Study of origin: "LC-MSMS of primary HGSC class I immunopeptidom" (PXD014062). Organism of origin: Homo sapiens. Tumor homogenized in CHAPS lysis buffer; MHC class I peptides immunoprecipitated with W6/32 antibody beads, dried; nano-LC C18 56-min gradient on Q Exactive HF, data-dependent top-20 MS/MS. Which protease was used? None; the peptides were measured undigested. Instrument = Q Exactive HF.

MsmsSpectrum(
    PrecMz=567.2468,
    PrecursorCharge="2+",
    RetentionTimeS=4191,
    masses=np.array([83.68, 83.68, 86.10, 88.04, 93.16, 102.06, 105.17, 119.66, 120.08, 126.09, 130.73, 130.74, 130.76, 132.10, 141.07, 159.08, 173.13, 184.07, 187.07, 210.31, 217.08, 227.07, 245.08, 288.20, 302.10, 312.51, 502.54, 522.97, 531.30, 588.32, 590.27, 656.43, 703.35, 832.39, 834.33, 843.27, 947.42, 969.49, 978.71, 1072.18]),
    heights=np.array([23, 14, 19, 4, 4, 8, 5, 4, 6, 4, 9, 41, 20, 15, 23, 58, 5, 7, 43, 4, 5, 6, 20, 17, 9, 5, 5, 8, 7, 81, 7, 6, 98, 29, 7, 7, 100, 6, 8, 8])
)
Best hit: GEDEDGGWRL
Reliability: secure
PTMs: none; Molecular formula: C47H68N14O19; Calculated monoisotopic mass: 1132.4785 Da; Precursor mass error: +0.5 ppm; Cleavages seen: 7 of 9; Protein match: GRB10-interacting GYF protein 2 (GIGYF2, Q6Y7W6); Position in protein: 213-222; Observed mass: 1132.479 Da
Fragment annotation: 86.10 Imm-L/I | 88.04 Imm-D | 102.06 Imm-E | 132.10 y1 | 159.08 a2 | 187.07 b2 | 217.08 internal ED-28 | 227.07 internal ED-18 | 245.08 internal ED | 288.20 y2 | 302.10 b3 | 531.30 y4 | 588.32 y5 | 703.35 y6 | 832.39 y7 | 947.42 y8